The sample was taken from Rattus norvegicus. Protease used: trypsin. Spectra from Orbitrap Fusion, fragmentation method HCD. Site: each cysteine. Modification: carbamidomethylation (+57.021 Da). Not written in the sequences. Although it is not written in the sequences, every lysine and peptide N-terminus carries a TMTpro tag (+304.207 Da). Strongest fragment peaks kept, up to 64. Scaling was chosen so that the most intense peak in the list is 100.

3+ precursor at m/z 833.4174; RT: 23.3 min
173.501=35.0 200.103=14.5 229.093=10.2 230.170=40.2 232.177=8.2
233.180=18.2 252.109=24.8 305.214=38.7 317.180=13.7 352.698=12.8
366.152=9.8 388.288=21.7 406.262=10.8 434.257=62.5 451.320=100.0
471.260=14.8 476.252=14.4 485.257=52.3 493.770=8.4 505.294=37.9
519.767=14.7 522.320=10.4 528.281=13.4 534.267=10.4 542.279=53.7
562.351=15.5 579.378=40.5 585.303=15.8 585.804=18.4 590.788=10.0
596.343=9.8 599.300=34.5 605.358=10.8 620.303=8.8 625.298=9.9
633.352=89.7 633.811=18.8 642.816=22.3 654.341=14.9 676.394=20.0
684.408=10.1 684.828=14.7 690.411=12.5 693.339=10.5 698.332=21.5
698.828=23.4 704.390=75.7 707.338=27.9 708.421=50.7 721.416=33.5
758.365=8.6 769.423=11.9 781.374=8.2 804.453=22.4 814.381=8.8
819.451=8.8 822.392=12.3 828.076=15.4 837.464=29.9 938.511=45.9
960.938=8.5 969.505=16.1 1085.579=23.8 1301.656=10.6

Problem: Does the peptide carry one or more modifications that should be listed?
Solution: No, none to report.

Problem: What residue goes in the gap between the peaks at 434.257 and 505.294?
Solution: The spacing of 71.037 matches alanine (A), whose residue mass is 71.037.

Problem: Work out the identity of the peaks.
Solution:
| m/z | ion |
|---|---|
| 451.320 | y_1+ |
| 633.352 | b_3+ |
| 704.390 | b_4+ |
| 434.257 | b_1+ |
| 542.279 | b_7++ |
| 485.257 | b_6++ |
| 708.421 | y_3+ |
| 938.511 | y_5+ |
| 579.378 | y_2+ |
| 305.214 | cleaved tag |
| 505.294 | b_2+ |
| 599.300 | b_8++ |
| 837.464 | y_4+ |
| 707.338 | b_10++ |
| 252.109 | internal-HN |
| 1085.579 | y_6+ |
| 698.828 | b_10-NH3++ |
| 642.816 | b_9++ |
| 698.332 | b_10-H2O++ |
| 676.394 | a_4+ |
| 633.811 | b_9-H2O++ |
| 969.505 | b_6+ |
| 562.351 | y_2-NH3+ |
| 200.103 | internal-AQ |
| 476.252 | b_6-H2O++ |
| 690.411 | y_3-H2O+ |
| 822.392 | b_12-H2O++ |
| 406.262 | a_1+ |
| 605.358 | a_3+ |
| 1301.656 | y_8+ |
| 229.093 | internal-NN |
| 590.788 | b_8-NH3++ |
| 366.152 | internal-HNN |
| 819.451 | y_4-H2O+ |

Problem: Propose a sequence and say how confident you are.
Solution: EAQAQHNNSEFTEEQK (99%)